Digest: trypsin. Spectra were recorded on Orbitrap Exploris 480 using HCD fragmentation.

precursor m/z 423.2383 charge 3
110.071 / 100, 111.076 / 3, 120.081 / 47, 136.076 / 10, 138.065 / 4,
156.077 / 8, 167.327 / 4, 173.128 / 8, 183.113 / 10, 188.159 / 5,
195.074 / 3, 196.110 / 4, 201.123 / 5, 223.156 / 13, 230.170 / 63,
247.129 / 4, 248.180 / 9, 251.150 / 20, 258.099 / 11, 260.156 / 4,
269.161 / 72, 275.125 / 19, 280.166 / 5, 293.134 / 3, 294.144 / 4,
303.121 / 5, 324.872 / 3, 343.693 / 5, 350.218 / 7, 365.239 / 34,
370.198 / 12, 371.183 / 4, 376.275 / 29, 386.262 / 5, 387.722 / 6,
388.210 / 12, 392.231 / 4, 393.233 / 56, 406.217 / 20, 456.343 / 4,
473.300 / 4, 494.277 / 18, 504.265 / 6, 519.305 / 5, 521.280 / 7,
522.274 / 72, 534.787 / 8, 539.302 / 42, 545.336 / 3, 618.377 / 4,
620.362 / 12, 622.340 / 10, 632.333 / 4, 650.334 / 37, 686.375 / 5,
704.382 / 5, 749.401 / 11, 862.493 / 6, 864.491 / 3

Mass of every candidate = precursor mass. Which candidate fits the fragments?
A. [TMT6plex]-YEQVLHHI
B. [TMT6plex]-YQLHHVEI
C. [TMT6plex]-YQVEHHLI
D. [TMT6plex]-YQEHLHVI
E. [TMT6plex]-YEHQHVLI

A

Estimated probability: 99%
Peak annotations: 110.071 (imm H), 111.076 (imm H+i), 136.076 (imm Y), 230.170 (cleaved tag), 247.129 (int. HH-CO), 251.150 (y2-H2O), 260.156 (y4^2), 269.161 (y2), 275.125 (int. HH), 350.218 (int. VLH), 365.239 (a1), 388.210 (y3-H2O), 393.233 (b1), 406.217 (y3), 494.277 (a2), 504.265 (b2-H2O), 519.305 (y4), 522.274 (b2), 618.377 (y5), 622.340 (a3), 632.333 (b3-H2O), 650.334 (b3), 749.401 (b4), 862.493 (b5)